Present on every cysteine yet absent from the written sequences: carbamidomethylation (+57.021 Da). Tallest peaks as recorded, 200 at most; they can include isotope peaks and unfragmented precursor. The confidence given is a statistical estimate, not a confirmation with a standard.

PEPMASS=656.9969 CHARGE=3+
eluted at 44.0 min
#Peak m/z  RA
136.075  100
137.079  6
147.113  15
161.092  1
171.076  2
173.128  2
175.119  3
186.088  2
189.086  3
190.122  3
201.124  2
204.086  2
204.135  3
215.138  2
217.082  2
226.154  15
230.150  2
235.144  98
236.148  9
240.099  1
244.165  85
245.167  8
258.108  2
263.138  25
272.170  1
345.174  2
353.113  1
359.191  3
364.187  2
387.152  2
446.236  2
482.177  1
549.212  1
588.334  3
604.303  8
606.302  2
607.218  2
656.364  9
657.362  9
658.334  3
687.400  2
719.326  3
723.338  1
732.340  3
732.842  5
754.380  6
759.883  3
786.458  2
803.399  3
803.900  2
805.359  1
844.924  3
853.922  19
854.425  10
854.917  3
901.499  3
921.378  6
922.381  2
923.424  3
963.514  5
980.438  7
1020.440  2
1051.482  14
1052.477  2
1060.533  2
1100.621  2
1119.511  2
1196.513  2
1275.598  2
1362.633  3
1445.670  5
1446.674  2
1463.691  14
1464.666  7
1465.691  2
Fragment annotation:
* 147.113 = y1
* 244.165 = y2
* 359.191 = y3
* 588.334 = y5
* 687.400 = y6
* 786.458 = y7
* 901.499 = y8
* 1100.621 = y10
* 759.883 = y14^2
* 803.399 = y15^2
* 853.922 = y16^2
* 263.138 = b2
* 364.187 = b3
* 226.154 = y2-H2O
* 844.924 = y16-H2O^2
* 1464.666 = b14-H2O
* 732.842 = b14-H2O^2
* 235.144 = a2
* 161.092 = int(TS-CO)
* 171.076 = int(TS-H2O)
* 173.128 = int(VT-CO)
* 189.086 = int(TS)
* 201.124 = int(VT)
* 217.082 = int(SE)
* 230.150 = int(TK)
* 345.174 = int(TKD)
* 136.075 = imm. Y
* 137.079 = imm. Y+i
* 236.148 = a2+i
* 245.167 = y2+i
* 803.900 = y15^2+i
* 854.425 = y16^2+i
Potential peptides:
- YVTSSESDAKDVVTKDPK - high, 99%
Chemical formula: C84H137N21O33; Error: +0.1 ppm; Bonds covered: 11 of 17; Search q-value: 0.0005; Neutral mass: 1967.969 Da; Order taken from the database: Y1-V2, S5-D8, A9-K10, T14-K15

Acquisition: The enzyme used for digestion was trypsin. The peptides were measured on Q Exactive HF.